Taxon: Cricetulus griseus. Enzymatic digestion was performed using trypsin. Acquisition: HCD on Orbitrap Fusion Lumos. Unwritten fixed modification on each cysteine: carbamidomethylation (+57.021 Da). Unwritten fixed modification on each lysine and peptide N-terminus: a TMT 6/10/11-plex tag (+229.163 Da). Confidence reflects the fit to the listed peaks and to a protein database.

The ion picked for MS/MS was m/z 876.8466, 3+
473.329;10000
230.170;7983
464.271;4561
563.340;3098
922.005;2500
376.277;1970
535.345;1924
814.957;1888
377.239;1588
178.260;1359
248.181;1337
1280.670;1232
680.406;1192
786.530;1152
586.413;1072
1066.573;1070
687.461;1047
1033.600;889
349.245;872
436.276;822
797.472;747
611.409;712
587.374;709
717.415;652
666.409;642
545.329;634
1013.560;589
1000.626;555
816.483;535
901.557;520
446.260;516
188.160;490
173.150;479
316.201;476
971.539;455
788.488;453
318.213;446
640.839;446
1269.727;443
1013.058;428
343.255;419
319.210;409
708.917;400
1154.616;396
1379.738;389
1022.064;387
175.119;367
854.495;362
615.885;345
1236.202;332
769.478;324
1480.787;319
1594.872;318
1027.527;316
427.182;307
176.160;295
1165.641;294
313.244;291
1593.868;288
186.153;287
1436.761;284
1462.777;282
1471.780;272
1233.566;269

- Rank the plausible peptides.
  - FSVPGVKGEGPDVDVTLPK (almost certain, 99%)

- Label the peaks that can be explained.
  cleaved tag 230.17; a1 349.25; y1 376.28; b1 377.24; PDVD internal 427.18; a2 436.28; b2-H2O 446.26; b2 464.27; y2 473.33; a3 535.35; b3-H2O 545.33; b3 563.34; y3 586.41; b7++ 587.37; PGVK internal 611.41; b8++ 615.89; b9++ 680.41; y4 687.46; b10++ 708.92; b5 717.42; y5 786.53; a6 788.49; PGVKGE internal 797.47; b12++ 814.96; b6 816.48; y6 901.56; b14++ 922.01; b15++ 971.54; y7 1000.63; b16-H2O++ 1013.06; b16-H2O++ isotope 1013.56; b16++ 1022.06; y16++ 1033.60; y10 1269.73

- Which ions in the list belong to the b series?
  b1, b2, b3, b5, b6, b7, b8, b9, b10, b12, b14, b15 and b16.

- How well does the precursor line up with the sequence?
  +1.4 ppm, based on a calculated m/z of 876.8454.

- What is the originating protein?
  Neuroblast differentiation-associated protein AHNAK isoform X20 (Ahnak, A0A9J7GVT0), residues 638 to 656 (other genes whose proteins hold it: 1).

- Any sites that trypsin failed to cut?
  1 left uncut: after K7.